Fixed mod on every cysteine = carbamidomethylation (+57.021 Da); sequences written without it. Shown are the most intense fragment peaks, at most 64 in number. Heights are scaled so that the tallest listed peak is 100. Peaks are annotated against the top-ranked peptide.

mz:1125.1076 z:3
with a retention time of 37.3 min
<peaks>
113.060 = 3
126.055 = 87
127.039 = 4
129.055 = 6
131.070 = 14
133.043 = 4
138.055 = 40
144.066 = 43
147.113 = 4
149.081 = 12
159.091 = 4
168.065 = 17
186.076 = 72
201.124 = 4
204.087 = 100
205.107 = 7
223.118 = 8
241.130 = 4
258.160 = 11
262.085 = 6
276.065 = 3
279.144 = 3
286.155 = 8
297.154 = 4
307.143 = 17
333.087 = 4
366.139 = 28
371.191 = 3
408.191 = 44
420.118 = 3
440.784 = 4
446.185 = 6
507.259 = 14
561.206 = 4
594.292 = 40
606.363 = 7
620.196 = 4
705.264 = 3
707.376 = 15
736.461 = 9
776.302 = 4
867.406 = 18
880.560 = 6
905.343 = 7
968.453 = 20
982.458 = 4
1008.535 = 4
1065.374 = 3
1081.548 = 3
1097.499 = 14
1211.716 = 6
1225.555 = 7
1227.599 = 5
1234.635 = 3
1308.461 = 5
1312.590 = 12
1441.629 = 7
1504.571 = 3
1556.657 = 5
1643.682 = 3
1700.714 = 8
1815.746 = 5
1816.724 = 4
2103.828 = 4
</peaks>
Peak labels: none made
Proposed sequence: no peptide assigned
Measured neutral mass: 3372.301 Da

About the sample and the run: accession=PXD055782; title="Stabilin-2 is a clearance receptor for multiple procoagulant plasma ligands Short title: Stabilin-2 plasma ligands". Sample source (organism): Homo sapiens. Conditions of this sample: material: cultured cells incubated with human plasma; treatment: human plasma and biotin (TurboID proximity labeling); extract: streptavidin pull-down of biotinylated proteins. Protease: trypsin. Tandem mass spectra were obtained on Q Exactive by means of HCD fragmentation.